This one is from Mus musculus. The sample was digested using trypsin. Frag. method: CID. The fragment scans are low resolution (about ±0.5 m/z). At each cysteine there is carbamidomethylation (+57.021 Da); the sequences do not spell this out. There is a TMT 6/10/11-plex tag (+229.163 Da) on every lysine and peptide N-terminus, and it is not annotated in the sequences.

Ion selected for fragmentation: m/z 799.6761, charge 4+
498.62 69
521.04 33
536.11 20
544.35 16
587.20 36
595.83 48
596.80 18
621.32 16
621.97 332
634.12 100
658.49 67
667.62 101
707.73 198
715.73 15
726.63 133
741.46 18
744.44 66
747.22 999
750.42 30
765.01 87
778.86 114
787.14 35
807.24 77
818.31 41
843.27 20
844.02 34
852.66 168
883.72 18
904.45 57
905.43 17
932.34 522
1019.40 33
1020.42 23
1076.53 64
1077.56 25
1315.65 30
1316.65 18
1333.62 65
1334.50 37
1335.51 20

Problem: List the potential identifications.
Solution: SLNSLCDGPCPCLPEPEPLKPK
Reliability: confident

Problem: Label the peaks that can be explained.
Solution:
521.04 y5++
544.35 b3
621.97 y12+++
634.12 y7++
667.62 b10++
707.73 y14+++
726.63 y15+++
744.44 b5
747.22 y9++
765.01 y16+++
852.66 b13++
904.45 b6
905.43 b6 isotope
932.34 y12++
1019.40 b7
1020.42 b7 isotope
1076.53 b8
1077.56 b8 isotope
1315.65 b10-H2O
1316.65 b10-H2O isotope
1333.62 b10
1334.50 b10 isotope